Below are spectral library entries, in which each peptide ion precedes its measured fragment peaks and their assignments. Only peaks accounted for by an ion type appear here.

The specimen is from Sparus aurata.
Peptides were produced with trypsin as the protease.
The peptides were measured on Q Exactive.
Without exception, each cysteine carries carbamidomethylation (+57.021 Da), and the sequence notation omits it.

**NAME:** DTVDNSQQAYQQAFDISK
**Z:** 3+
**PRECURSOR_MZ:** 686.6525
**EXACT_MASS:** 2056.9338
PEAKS
147.112:0.988 (y1)
189.086:0.879 (a2)
199.070:0.455 (b2-H2O)
217.081:0.837 (b2)
234.143:0.933 (y2)
298.138:0.698 (b3-H2O)
334.138:0.392 (int. AFD)
347.227:0.436 (y3)
445.168:0.215 (int. DNSQ)
462.254:0.547 (y4)
609.321:0.623 (y5)
632.252:0.201 (b6)
680.357:1.000 (y6)
790.402:0.412 (y7-H2O)
791.389:0.749 (y7-NH3)
808.415:0.741 (y7)
919.447:0.593 (y8-NH3)
936.473:0.476 (y8)
959.401:0.272 (b9)
1099.535:0.565 (y9)
1170.575:0.417 (y10)
Assignment confidence: firm, 99%

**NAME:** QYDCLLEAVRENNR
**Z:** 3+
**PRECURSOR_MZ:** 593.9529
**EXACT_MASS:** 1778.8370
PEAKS
133.042:0.132 (imm. C(cam))
136.075:0.258 (imm. Y)
158.092:0.022 (y1-NH3)
175.118:0.114 (y1)
215.138:0.040 (int. LE-CO)
243.133:0.045 (int. LE)
248.069:0.024 (int. DC-CO)
264.133:0.150 (a2)
272.134:0.018 (y2-NH3)
274.118:0.106 (b2-H2O)
275.101:0.146 (b2-NH3)
276.063:0.115 (int. DC)
289.161:0.017 (y2)
292.128:0.022 (b2)
344.676:0.035 (y5++)
389.145:0.110 (b3-H2O)
390.127:0.134 (b3-NH3)
394.210:0.038 (y6++)
403.203:0.066 (y3)
407.154:0.123 (b3)
421.215:0.019 (y7-NH3++)
429.729:0.310 (y7++)
485.245:0.037 (y8-H2O++)
485.740:0.032 (y8-NH3++)
494.250:0.368 (y8++)
532.245:0.063 (y4)
541.785:0.019 (y9-H2O++)
542.280:0.041 (y9-NH3++)
549.174:0.033 (b4-H2O)
550.155:0.042 (b4-NH3)
550.791:0.895 (y9++)
587.947:1.000 (p-H2O+++)
598.822:0.028 (y10-NH3++)
607.333:0.612 (y10++)
662.257:0.053 (b5-H2O)
671.318:0.082 (y5-NH3)
678.835:0.072 (y11-NH3++)
687.348:0.568 (y11++)
735.855:0.043 (y12-H2O++)
736.349:0.055 (y12-NH3++)
744.861:0.849 (y12++)
770.385:0.056 (y6-NH3)
775.341:0.029 (b6-H2O)
794.853:0.020 (b13-NH3++)
803.364:0.021 (b13++)
826.392:0.171 (y13++)
841.422:0.086 (y7-NH3)
904.379:0.037 (b7-H2O)
970.465:0.102 (y8-NH3)
1083.547:0.045 (y9-NH3)
Assignment confidence: firm, 99%

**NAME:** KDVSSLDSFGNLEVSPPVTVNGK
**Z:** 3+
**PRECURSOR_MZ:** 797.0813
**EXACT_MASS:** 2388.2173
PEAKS
173.128:0.050 (int. SL-CO)
185.092:0.063 (int. SP)
187.107:0.051 (y2-NH3)
200.139:0.045 (int. NL-CO)
201.123:0.085 (int. SL)
204.134:0.051 (y2)
215.138:0.050 (int. LE-CO)
217.097:0.281 (int. SF-H2O)
226.118:0.066 (b2-H2O)
228.134:0.049 (int. NL)
229.118:0.044 (int. LD)
235.107:0.046 (int. SF)
243.134:0.083 (int. LE)
244.127:0.048 (b2)
285.155:0.040 (int. GNL)
294.180:0.074 (int. PPV)
301.149:0.047 (y3-NH3)
318.177:0.137 (y3)
319.139:0.045 (int. FGN)
343.197:0.053 (b3)
357.710:0.073 (y7++)
395.228:0.049 (int. PPVT)
406.236:0.413 (y8++)
417.245:0.055 (y4)
430.229:0.045 (b4)
494.295:0.058 (int. PPVTV)
518.293:0.194 (y5)
575.774:0.041 (b11++)
608.340:0.042 (int. PPVTVN)
617.362:0.040 (y6)
630.345:0.059 (b6)
632.312:0.163 (b12++)
714.413:0.372 (y7)
745.371:0.123 (b7)
793.453:0.054 (y8-H2O)
794.440:0.065 (y8-NH3)
811.465:1.000 (y8)
814.391:0.048 (b8-H2O)
832.403:0.128 (b8)
881.475:0.049 (y9-NH3)
898.498:0.502 (y9)
979.468:0.113 (b9)
997.568:0.256 (y10)
1108.596:0.038 (y11-H2O)
1126.611:0.147 (y11)
1133.510:0.061 (b11-NH3)
1150.535:0.352 (b11)
1263.620:0.083 (b12)
1392.662:0.137 (b13)
Assignment confidence: firm, 99%